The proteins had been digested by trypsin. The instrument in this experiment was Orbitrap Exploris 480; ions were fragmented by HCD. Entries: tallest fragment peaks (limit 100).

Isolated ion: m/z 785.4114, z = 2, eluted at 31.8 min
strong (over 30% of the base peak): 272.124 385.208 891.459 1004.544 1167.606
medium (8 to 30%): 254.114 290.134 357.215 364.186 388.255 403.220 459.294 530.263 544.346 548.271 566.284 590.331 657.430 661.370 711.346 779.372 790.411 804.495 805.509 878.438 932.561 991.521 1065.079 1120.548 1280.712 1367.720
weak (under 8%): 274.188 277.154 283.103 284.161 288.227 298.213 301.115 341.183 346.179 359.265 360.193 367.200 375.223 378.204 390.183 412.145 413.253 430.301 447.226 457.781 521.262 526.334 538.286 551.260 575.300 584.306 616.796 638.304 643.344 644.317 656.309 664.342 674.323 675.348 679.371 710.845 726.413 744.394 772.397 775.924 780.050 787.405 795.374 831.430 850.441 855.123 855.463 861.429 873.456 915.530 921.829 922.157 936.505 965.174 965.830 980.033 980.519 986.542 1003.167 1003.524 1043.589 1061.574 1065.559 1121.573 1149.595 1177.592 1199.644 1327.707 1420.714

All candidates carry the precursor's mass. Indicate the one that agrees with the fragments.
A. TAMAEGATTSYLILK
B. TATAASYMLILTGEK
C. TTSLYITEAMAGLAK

Candidate C.

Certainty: very high, 99%
Peak identities: 891.459 (y9), 1004.544 (y10), 1167.606 (y11), 272.124 (b3-H2O), 385.208 (b4-H2O), 790.411 (y8), 661.370 (y7), 1367.720 (y13), 548.271 (b5-H2O), 459.294 (y5), 388.255 (y4), 290.134 (b3), 590.331 (y6), 403.220 (b4), 364.186 (SLY internal), 566.284 (b5), 375.223 (a4), 538.286 (a5), 277.154 (LY internal), 873.456 (y9-H2O), 679.371 (b6), 986.542 (y10-H2O), 1149.595 (y11-H2O), 575.300 (y11-H2O(2+)), 378.204 (YIT internal), 584.306 (y11(2+)), 360.193 (YIT-H2O internal), 772.397 (y8-H2O)